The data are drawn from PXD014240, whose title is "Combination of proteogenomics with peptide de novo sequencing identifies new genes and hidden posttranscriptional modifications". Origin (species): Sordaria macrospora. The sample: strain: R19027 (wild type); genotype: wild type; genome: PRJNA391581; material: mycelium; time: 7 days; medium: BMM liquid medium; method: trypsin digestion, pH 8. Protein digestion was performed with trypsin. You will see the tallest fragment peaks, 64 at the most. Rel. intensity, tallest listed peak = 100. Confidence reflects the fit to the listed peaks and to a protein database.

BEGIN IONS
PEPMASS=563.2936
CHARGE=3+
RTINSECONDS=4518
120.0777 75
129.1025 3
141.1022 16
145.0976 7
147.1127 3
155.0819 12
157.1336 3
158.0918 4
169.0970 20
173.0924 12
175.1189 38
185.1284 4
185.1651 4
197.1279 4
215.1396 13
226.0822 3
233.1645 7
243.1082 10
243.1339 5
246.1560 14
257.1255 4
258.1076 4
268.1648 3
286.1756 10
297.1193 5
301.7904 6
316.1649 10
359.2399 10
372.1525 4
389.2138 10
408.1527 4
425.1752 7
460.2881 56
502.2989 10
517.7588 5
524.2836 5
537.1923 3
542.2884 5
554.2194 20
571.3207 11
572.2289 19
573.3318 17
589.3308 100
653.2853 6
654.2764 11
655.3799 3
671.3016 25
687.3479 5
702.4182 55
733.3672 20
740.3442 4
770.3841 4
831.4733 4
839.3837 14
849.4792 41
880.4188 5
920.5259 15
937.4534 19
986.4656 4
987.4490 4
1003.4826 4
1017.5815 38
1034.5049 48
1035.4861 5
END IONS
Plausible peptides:
* EANQEVPAFLETIAR | firm, 99%
PTMs: none
Formula: C74H118N20O25
Bonds covered: 10 of 14
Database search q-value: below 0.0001
Source protein: ATP-dependent RNA helicase DED1 (SMACR_04056, A0A8S8ZYC0)
Protein's organism: Sordaria macrospora
Measured neutral mass: 1686.859 Da
Fragment annotation:
mz,ion
589.3308,y5
460.2881,y4
702.4182,y6
849.4792,y7
1017.5815,y9
175.1189,y1
671.3016,b6
169.0970,internal-PA
554.2194,b5-H2O
572.2289,b5
141.1022,internal-PA-CO
920.5259,y8
246.1560,y2
839.3837,b8
215.1396,internal-TI
173.0924,a2
654.2764,b6-NH3
571.3207,y5-H2O
359.2399,y3
243.1082,internal-NQ
316.1649,internal-PAF
286.1756,internal-TIA
425.1752,b4-H2O
653.2853,b6-H2O
297.1193,b3-H2O
243.1339,internal-LE
831.4733,y7-H2O
158.0918,y1-NH3
372.1525,internal-NQE
197.1279,internal-VP
185.1284,internal-IA
986.4656,b9
258.1076,internal-QE
268.1648,internal-VPA
157.1336,internal-IA-CO